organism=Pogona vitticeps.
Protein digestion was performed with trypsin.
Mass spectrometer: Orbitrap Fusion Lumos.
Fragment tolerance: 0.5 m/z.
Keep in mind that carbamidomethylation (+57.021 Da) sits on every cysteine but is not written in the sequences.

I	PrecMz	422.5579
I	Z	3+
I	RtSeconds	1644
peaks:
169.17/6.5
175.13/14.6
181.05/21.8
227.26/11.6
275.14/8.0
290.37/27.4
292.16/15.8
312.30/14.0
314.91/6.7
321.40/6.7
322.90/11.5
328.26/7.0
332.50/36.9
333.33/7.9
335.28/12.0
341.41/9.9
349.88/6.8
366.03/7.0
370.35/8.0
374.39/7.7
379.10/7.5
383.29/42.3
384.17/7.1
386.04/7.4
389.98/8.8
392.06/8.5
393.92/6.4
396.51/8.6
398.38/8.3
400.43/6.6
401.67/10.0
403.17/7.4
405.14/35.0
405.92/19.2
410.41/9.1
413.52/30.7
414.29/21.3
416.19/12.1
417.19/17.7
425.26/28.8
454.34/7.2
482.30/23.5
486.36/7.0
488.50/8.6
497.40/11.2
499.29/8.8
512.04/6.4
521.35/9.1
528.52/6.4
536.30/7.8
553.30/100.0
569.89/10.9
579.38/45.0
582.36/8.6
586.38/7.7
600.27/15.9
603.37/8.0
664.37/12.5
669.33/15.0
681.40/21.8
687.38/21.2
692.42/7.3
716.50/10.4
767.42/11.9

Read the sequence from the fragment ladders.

The precursor ion (m/z 422.5579, charge 3+) has a neutral mass of 1264.652 Da.

Here is the y series, read from the C-terminus and starting from water plus a proton (19.018):
y1 175.13: +156.11 = R
y2 312.30: +137.17 = H
y3 383.29: +70.99 = A
y4 482.30: +99.01 = V
y5 579.38: +97.08 = P
y7 767.42: +188.04 = a gap that could be G + M, or S + T
From the final y ion to the full peptide (MH+): 498.24 = an open gap

b ions, from the N-terminus, starting at a proton (1.007):
b? 370.35: +369.34 = an open gap
b? 499.29: +128.94 = E
b? 600.27: +100.98 = T
b? 687.38: +87.11 = S

What the steps support is [gap 369.34]ETSPVAHR; they leave the rest open.

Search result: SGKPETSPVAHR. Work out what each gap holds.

The gap of 369.34 is SGKP, calculated 369.201.
Peptide mass: 1264.652 Da (calculated).

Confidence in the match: 99%
Peak annotations: 175.13 [y1]; 312.30 [y2]; 383.29 [y3]; 482.30 [y4]; 579.38 [y5]; 290.37 [y5²⁺]; 767.42 [y7]; 497.40 [y9²⁺]; 370.35 [b4]; 499.29 [b5]; 600.27 [b6]; 687.38 [b7]; 582.36 [b6-H2O]; 669.33 [b7-H2O]; 335.28 [b7-H2O²⁺]; 384.17 [y3 isotope]